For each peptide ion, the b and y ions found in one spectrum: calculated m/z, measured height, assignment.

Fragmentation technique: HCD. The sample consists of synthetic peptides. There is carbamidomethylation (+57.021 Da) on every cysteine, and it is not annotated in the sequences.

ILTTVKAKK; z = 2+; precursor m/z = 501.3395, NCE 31
147.11=200 <y(1)>
227.18=420 <b(2)>
275.21=40 <y(2)>
346.24=50 <y(3)>
388.26=310 <y(7)²⁺>
444.80=240 <y(8)²⁺>
474.34=70 <y(4)>
573.41=80 <y(5)>
674.46=170 <y(6)>
727.47=30 <b(7)>
775.50=1000 <y(7)>
855.57=50 <b(8)>
888.59=150 <y(8)>

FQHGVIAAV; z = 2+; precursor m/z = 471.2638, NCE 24
118.09=580 <y(1)>
189.12=690 <y(2)>
260.16=120 <y(3)>
341.69=30 <b(6)²⁺>
373.24=40 <y(4)>
377.21=150 <b(7)²⁺>
412.72=240 <b(8)²⁺>
470.21=40 <b(4)>
569.28=270 <b(5)>
682.37=430 <b(6)>
753.40=1000 <b(7)>
824.44=960 <b(8)>

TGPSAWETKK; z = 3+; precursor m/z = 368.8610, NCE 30
147.11=390 <y(1)>
159.08=710 <b(2)>
188.63=120 <y(3)²⁺>
256.13=160 <b(3)>
275.21=270 <y(2)>
346.19=170 <y(5)²⁺>
376.26=490 <y(3)>
381.71=100 <y(6)²⁺>
425.23=240 <y(7)²⁺>
473.75=380 <y(8)²⁺>
502.26=150 <y(9)²⁺>
505.30=420 <y(4)>
691.38=610 <y(5)>
762.41=510 <y(6)>
849.45=1000 <y(7)>

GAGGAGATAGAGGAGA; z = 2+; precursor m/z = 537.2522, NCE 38
129.07=300 <b(2)>
147.08=1000 <y(2)>
186.09=120 <b(3)>
218.11=100 <y(3)>
243.11=200 <b(4)>
275.14=30 <y(4)>
314.15=250 <b(5)>
332.16=30 <y(5)>
371.17=130 <b(6)>
442.20=120 <b(7)>
460.22=30 <y(7)>
543.25=90 <b(8)>
614.29=100 <b(9)>
671.31=70 <b(10)>
742.35=30 <b(11)>
799.37=30 <b(12)>
856.39=140 <b(13)>

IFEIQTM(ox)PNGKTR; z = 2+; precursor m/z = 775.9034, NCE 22
175.12=77 <y(1)>
261.16=308 <b(2)>
276.17=154 <y(2)>
390.20=769 <b(3)>
461.28=154 <y(4)>
503.29=154 <b(4)>
524.76=154 <y(9)²⁺>
581.31=769 <y(10)²⁺>
631.34=154 <b(5)>
645.83=769 <y(11)²⁺>
672.38=1000 <y(6)>
719.36=308 <y(12)²⁺>
732.39=154 <b(6)>
819.41=308 <y(7)>
879.43=231 <b(7)>
920.46=615 <y(8)>
1048.52=692 <y(9)>
1161.60=231 <y(10)>
1290.65=154 <y(11)>

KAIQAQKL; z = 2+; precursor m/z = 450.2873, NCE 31
132.10=321 <y(1)>
200.14=357 <b(2)>
260.20=1000 <y(2)>
313.22=321 <b(3)>
388.26=179 <y(3)>
459.29=286 <y(4)>
512.32=429 <b(5)>
587.35=286 <y(5)>
640.38=464 <b(6)>
700.44=536 <y(6)>
771.47=678 <y(7)>

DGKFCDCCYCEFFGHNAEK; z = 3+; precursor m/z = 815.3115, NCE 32
147.11=270 <y(1)>
173.06=30 <b(2)>
276.16=80 <y(2)>
301.15=200 <b(3)>
328.16=60 <y(6)²⁺>
347.19=90 <y(3)>
401.70=90 <y(7)²⁺>
448.22=350 <b(4)>
461.24=420 <y(4)>
475.23=180 <y(8)²⁺>
522.17=60 <b(8)²⁺>
539.75=50 <y(9)²⁺>
598.29=320 <y(5)>
603.70=70 <b(9)²⁺>
608.25=200 <b(5)>
619.77=60 <y(10)²⁺>
655.32=1000 <y(6)>
683.72=50 <b(10)²⁺>
723.28=330 <b(6)>
781.31=60 <y(12)²⁺>
802.38=890 <y(7)>
861.33=50 <y(13)²⁺>
883.31=140 <b(7)>
918.84=50 <y(14)²⁺>
949.45=650 <y(8)>
998.86=220 <y(15)²⁺>
1043.34=230 <b(8)>
1072.39=250 <y(16)²⁺>
1078.50=340 <y(9)>
1206.40=70 <b(9)>
1238.53=400 <y(10)>
1401.59=130 <y(11)>

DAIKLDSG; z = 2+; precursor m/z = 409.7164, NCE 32
163.07=460 <y(2)>
187.07=520 <b(2)>
278.10=80 <y(3)>
300.16=100 <b(3)>
316.68=40 <y(6)²⁺>
391.18=100 <y(4)>
519.28=1000 <y(5)>
541.33=90 <b(5)>
632.36=570 <y(6)>
656.36=160 <b(6)>

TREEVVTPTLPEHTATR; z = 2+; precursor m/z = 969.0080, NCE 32
175.12=333 <y(1)>
516.24=333 <b(4)>
585.31=1000 <y(5)>
811.41=333 <y(7)>
1122.59=1000 <y(10)>
1126.61=333 <b(10)>
1223.64=333 <y(11)>
1352.71=333 <b(12)>

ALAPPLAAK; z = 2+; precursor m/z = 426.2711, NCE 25
185.13=800 <b(2)>
250.17=10 <y(5)²⁺>
256.17=180 <b(3)>
289.19=20 <y(3)>
298.69=470 <y(6)²⁺>
334.21=180 <y(7)²⁺>
353.22=10 <b(4)>
450.27=70 <b(5)>
499.32=280 <y(5)>
596.38=1000 <y(6)>
667.41=990 <y(7)>
780.50=10 <y(8)>

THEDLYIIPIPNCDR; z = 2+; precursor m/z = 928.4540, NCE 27
175.12=50 <y(1)>
239.11=260 <b(2)>
368.16=140 <b(3)>
483.18=140 <b(4)>
596.27=210 <b(5)>
661.27=260 <y(5)>
759.33=330 <b(6)>
871.41=1000 <y(7)>
872.41=740 <b(7)>
877.93=30 <y(14)²⁺>
984.49=420 <y(8)>
985.50=440 <b(8)>
1097.58=320 <y(9)>
1195.64=40 <b(10)>
1260.64=220 <y(10)>
1373.72=40 <y(11)>
1488.75=80 <y(12)>
1617.79=130 <y(13)>